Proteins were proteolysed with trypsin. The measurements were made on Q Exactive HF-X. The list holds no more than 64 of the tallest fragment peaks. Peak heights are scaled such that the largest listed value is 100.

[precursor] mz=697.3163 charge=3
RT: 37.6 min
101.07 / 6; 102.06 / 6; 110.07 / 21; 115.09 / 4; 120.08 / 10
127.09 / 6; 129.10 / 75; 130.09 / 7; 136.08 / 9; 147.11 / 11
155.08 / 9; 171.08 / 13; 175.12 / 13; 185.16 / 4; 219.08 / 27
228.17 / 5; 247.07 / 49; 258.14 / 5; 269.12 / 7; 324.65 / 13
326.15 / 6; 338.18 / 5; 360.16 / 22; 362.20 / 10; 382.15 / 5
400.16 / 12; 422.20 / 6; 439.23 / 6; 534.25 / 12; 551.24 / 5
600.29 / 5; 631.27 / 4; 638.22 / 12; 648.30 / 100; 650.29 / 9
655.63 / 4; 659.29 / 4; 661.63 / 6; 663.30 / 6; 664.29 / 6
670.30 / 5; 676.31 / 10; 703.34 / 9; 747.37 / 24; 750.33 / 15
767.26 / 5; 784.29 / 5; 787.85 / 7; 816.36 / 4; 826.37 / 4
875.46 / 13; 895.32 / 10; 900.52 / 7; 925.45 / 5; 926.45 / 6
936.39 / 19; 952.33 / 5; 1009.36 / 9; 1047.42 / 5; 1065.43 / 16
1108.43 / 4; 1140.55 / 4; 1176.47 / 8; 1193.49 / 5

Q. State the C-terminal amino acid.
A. It is lysine (K).

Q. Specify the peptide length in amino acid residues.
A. Peptide length = 20 residues.

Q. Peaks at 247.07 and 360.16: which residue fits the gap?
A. The residue mass of leucine or isoleucine (L/I) is 113.08, which matches the gap of 113.09.

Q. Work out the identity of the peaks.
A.
| m/z | ion |
|---|---|
| 129.10 | y1-H2O |
| 247.07 | b2 |
| 219.08 | a2 |
| 360.16 | b3 |
| 936.39 | y9 |
| 1065.43 | y10 |
| 750.33 | y7 |
| 534.25 | y5 |
| 147.11 | y1 |
| 362.20 | y3 |
| 1176.47 | y11-NH3 |
| 269.12 | int. PGN |
| 130.09 | y1-NH3 |
| 787.85 | y15^2+ |
| 102.06 | immonium E |
| 326.15 | int. GPGN |
| 663.30 | y6 |
| 101.07 | immonium Q |
| 258.14 | y2-NH3 |
| 1193.49 | y11 |
| 1047.42 | y10-H2O |
| 816.36 | y16^2+ |

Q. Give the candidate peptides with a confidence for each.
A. DMIVGPGNLQEGESEGDSQK
Confidence: firm

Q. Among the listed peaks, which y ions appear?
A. y1, y3, y5, y6, y7, y9, y10, y11, y15 and y16.

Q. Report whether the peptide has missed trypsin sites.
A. No.